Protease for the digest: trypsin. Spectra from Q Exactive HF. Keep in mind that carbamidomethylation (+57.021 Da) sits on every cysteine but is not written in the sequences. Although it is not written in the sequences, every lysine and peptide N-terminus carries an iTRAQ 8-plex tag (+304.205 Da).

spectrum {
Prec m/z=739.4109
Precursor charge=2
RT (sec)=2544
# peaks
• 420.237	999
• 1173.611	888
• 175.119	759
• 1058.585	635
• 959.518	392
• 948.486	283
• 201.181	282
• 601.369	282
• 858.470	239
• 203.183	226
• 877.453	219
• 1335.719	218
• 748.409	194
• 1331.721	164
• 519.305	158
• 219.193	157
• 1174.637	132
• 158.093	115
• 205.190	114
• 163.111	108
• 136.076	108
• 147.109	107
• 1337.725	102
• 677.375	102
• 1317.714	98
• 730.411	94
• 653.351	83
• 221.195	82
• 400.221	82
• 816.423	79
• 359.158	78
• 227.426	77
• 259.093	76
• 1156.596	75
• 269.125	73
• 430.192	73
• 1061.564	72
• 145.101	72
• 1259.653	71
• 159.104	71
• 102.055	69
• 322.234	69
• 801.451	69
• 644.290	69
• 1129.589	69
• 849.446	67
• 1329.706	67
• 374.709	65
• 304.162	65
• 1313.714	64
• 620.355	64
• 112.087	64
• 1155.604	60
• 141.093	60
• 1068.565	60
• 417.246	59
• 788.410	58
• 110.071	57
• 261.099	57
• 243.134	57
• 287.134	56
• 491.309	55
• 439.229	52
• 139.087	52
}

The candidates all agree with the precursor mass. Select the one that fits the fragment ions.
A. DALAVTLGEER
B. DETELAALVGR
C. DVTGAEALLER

Answer C: DVTGAEALLER. b and y ions matched to peaks: 4 for A, 3 for B and 17 for C.

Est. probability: 0.99
Annotated peaks: 175.12 y1 | 304.16 y2 | 417.25 y3 | 601.37 y5 | 730.41 y6 | 801.45 y7 | 858.47 y8 | 959.52 y9 | 1058.59 y10 | 420.24 b1 | 519.31 b2 | 620.36 b3 | 677.38 b4 | 748.41 b5 | 877.45 b6 | 948.49 b7 | 1061.56 b8 | 158.09 y1-NH3 | 287.13 y2-NH3 | 400.22 y3-NH3 | 491.31 a2 | 243.13 int LE | 359.16 int TGAE | 102.06 immonium E | 112.09 immonium R-NH3